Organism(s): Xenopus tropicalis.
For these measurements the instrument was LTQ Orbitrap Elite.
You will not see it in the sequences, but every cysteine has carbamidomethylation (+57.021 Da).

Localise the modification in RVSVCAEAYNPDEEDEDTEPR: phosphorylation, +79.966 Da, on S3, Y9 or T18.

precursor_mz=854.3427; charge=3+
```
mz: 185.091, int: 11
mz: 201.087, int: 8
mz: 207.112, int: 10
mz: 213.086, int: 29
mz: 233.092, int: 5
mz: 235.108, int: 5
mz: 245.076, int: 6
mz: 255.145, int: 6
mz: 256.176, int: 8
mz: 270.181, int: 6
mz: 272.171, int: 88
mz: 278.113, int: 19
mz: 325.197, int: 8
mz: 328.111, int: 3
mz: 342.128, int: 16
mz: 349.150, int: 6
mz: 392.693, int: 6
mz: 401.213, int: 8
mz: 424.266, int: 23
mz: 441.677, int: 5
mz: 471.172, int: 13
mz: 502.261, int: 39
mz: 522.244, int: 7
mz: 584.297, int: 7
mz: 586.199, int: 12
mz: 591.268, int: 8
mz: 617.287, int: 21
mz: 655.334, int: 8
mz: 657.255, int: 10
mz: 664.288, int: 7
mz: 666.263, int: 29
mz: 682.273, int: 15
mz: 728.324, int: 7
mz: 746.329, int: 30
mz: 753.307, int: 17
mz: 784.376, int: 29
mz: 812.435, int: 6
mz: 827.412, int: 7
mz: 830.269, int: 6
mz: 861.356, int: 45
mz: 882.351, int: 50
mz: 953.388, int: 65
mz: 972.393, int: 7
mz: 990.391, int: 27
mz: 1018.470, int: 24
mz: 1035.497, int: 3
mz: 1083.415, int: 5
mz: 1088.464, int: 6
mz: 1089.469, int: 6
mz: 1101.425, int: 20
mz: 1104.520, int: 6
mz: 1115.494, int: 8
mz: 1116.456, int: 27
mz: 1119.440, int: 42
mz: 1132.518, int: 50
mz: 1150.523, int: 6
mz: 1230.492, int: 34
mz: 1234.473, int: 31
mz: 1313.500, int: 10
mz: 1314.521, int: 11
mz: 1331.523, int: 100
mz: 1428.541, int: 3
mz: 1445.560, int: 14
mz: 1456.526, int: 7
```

Modification at S3 explains b6 at 753.307, b7 at 882.351 and b8 at 953.388; modification at Y9 does not. ion(s): b7 at 882.351, b8 at 953.388 and y11 at 1331.523 | fits: S3 | does not fit: T18. Assigned site S3: RVS[+79.9663]VCAEAYNPDEEDEDTEPR.

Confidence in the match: 99%
Peaks accounted for:
  185.091 internal PD-CO
  201.087 internal AE
  207.112 internal AY-CO
  213.086 internal PD
  235.108 internal AY
  245.076 internal DE
  255.145 y2-NH3
  256.176 b2
  272.171 y2
  278.113 internal YN
  325.197 b3-H3PO4
  342.128 internal PDE
  349.150 internal AYN
  392.693 b7-H3PO4^2+
  401.213 y3
  424.266 b4-H3PO4
  441.677 b7^2+
  471.172 internal PDEE
  502.261 y4
  522.244 b4
  584.297 b5-H3PO4
  586.199 internal PDEED
  617.287 y5
  655.334 b6-H3PO4
  657.255 y11-H2O^2+
  666.263 y11^2+
  682.273 b5
  728.324 y6-H2O
  746.329 y6
  753.307 b6
  784.376 b7-H3PO4
  861.356 y7
  882.351 b7
  953.388 b8
  972.393 y8-H2O
  990.391 y8
  1018.470 b9-H3PO4
  1088.464 a9
  1089.469 a9 isotope
  1101.425 y9-H2O
  1116.456 b9
  1119.440 y9
  1132.518 b10-H3PO4
  1230.492 b10
  1234.473 y10
  1313.500 y11-H2O
  1314.521 y11-H2O isotope
  1331.523 y11
  1428.541 y12-NH3
  1445.560 y12